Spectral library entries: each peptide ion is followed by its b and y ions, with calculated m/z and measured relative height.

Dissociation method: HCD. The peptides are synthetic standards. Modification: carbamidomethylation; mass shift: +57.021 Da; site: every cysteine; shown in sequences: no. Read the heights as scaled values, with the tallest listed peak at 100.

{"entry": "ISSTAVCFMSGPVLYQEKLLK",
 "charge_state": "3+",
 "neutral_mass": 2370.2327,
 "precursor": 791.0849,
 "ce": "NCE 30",
 "productMz": [147.113,201.123,260.197,373.281,460.240,461.274,501.376,615.876,630.419,644.387,687.903,753.423,758.477,826.958,906.973,921.540,956.507,992.026,1034.625,1042.550,1086.066,1129.582,1230.746,1287.767,1374.799,1505.840,1652.908],
 "rel_int": [27,54,18,17,6,3,14,22,18,24,23,31,25,37,100,59,48,28,41,14,25,25,45,58,52,29,7],
 "label": ["y1","b2","y2","y3","b5","y7++","y4","y10++","y5","y11++","y12++","y13++","y6","y14++","y15++","y7","y16++","y17++","y8","y18++","y19++","y20++","y10","y11","y12","y13","y14"]}

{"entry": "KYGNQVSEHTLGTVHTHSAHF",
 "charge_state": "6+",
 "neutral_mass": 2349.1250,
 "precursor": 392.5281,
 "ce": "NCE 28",
 "productMz": [166.086,232.119,292.166,299.640,303.145,312.488,349.187,350.164,374.182,418.694,461.214,463.230,468.228,482.241,518.752,547.262,554.266,591.289,598.273,603.804,654.328,699.321,836.380],
 "rel_int": [100,10,15,22,47,13,18,8,11,72,29,22,21,22,11,56,26,23,34,12,25,17,12],
 "label": ["y1","b4++","b2","y5++","y2","y8+++","b3","y6++","y3","y7++","y4","b4","y8++","y13+++","y9++","y10++","y15+++","b5","y5","y11++","y12++","y6","y7"]}

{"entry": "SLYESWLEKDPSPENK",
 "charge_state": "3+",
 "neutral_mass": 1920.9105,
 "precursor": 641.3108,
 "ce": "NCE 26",
 "productMz": [147.113,201.123,244.129,261.156,336.172,364.187,457.733,487.251,493.229,522.254,574.283,578.796,626.298,671.336,671.836,715.352,779.873,786.363,861.404,879.425,888.410,914.458,917.947,1043.500,1156.584,1251.589],
 "rel_int": [2,21,1,4,4,3,2,9,1,1,2,3,1,24,5,19,21,5,100,1,3,4,2,5,3,1],
 "label": ["y1","b2","y4++","y2","y6++","b3","y8++","y4","b4","y9++","y5","y10++","b10++","y6","y11++","y12++","y13++","y7","y14++","b7","b15++","y8","y15++","y9","y10","b10"]}

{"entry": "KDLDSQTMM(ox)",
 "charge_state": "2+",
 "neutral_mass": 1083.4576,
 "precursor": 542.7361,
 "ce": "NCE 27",
 "productMz": [166.053,244.129,297.094,344.169,357.213,394.693,398.141,460.213,472.240,526.200,559.272,613.232,687.331,728.259,788.378,919.419],
 "rel_int": [100,2,29,1,5,5,10,1,11,2,3,3,13,1,29,49],
 "label": ["y1","b2","y2","b6++","b3","b7++","y3","b8++","b4","y4","b5","y5","b6","y6","b7","b8"]}